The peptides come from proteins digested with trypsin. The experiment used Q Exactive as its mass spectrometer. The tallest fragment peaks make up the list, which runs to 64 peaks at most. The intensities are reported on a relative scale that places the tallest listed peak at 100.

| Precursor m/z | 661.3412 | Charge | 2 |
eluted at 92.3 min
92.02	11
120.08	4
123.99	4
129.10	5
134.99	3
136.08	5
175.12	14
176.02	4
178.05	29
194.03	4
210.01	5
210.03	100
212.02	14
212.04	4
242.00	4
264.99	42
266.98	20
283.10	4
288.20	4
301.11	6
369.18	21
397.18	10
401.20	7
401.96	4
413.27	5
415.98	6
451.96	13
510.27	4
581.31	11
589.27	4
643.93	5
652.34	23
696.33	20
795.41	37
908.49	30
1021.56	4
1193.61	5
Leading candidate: QGDILVN[+0.9840]ASTFR (prob. 0.99)
Mods: deamidation on N7; Precursor error: +0.4 ppm; Order taken from the database: G2-D3, S9-F11
Annotation: 120.08 -> imm. F, 175.12 -> y(1), 283.10 -> b(3)-H2O, 301.11 -> b(3), 397.18 -> b(4)-NH3, 510.27 -> y(4), 581.31 -> y(5), 652.34 -> precursor-H2O++, 696.33 -> y(6), 795.41 -> y(7), 908.49 -> y(8), 1021.56 -> y(9), 1193.61 -> y(11)